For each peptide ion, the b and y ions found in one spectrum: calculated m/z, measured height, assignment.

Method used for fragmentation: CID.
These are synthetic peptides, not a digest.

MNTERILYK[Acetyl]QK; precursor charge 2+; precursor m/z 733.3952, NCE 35
BEGIN PEAKS
246.091 = 10 [b2]
275.171 = 80 [y2]
316.645 = 30 [b5 2+]
347.138 = 30 [b3]
373.187 = 20 [b6 2+]
417.758 = 20 [y6 2+]
429.729 = 10 [b7 2+]
445.277 = 400 [y3]
476.181 = 30 [b4]
495.808 = 70 [y7 2+]
560.330 = 10 [y8 2+]
596.313 = 80 [b9 2+]
608.340 = 450 [y4]
610.854 = 120 [y9 2+]
632.282 = 190 [b5]
660.342 = 40 [b10 2+]
667.875 = 60 [y10 2+]
721.424 = 270 [y5]
745.366 = 140 [b6]
834.508 = 150 [y6]
858.450 = 769 [b7]
990.609 = 150 [y7]
1021.514 = 869 [b8]
1191.619 = 999 [b9]
1220.700 = 50 [y9]
1319.678 = 450 [b10]
1334.743 = 20 [y10]
END PEAKS

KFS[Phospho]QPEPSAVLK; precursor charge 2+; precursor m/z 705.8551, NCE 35
BEGIN PEAKS
260.197 = 120 [y2]
276.171 = 210 [b2]
359.265 = 50 [y3]
420.745 = 30 [y8 2+]
430.302 = 40 [y4]
443.169 = 40 [b3]
447.691 = 10 [b7 2+]
484.774 = 20 [y9 2+]
517.334 = 50 [y5]
571.228 = 120 [b4]
576.260 = 30 [b10 2+]
614.387 = 410 [y6]
632.802 = 10 [b11 2+]
641.808 = 20 [y11 2+]
668.280 = 30 [b5]
743.430 = 30 [y7]
797.323 = 120 [b6]
840.483 = 999 [y8]
894.376 = 10 [b7]
968.541 = 230 [y9]
981.408 = 10 [b8]
1052.445 = 40 [b9]
1135.539 = 100 [y10]
1151.513 = 130 [b10]
1264.597 = 80 [b11]
1282.608 = 50 [y11]
END PEAKS

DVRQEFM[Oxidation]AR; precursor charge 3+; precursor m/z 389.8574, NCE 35
BEGIN PEAKS
175.119 = 50 [y1]
197.099 = 20 [y3 2+]
215.103 = 190 [b2]
246.156 = 150 [y2]
250.135 = 30 [b4 2+]
270.634 = 110 [y4 2+]
314.656 = 170 [b5 2+]
335.155 = 10 [y5 2+]
371.204 = 70 [b3]
393.191 = 40 [y3]
399.184 = 10 [y6 2+]
461.708 = 80 [b7 2+]
477.235 = 999 [y7 2+]
497.227 = 20 [b8 2+]
499.262 = 50 [b4]
526.769 = 10 [y8 2+]
540.260 = 220 [y4]
628.305 = 140 [b5]
669.302 = 20 [y5]
775.373 = 10 [b6]
END PEAKS

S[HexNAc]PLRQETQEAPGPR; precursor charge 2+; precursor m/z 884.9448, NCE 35
BEGIN PEAKS
272.172 = 40 [y2]
329.193 = 40 [y3]
426.246 = 210 [y4]
497.283 = 999 [y5]
626.326 = 60 [y6]
634.821 = 40 [y11 2+]
657.357 = 50 [b4]
691.363 = 80 [y12 2+]
739.889 = 80 [y13 2+]
749.363 = 40 [b12 2+]
754.384 = 70 [y7]
785.415 = 70 [b5]
855.432 = 360 [y8]
914.458 = 270 [b6]
984.474 = 70 [y9]
1015.505 = 20 [b7]
1112.533 = 280 [y10]
1143.564 = 60 [b8]
1272.607 = 919 [b9]
1343.644 = 300 [b10]
END PEAKS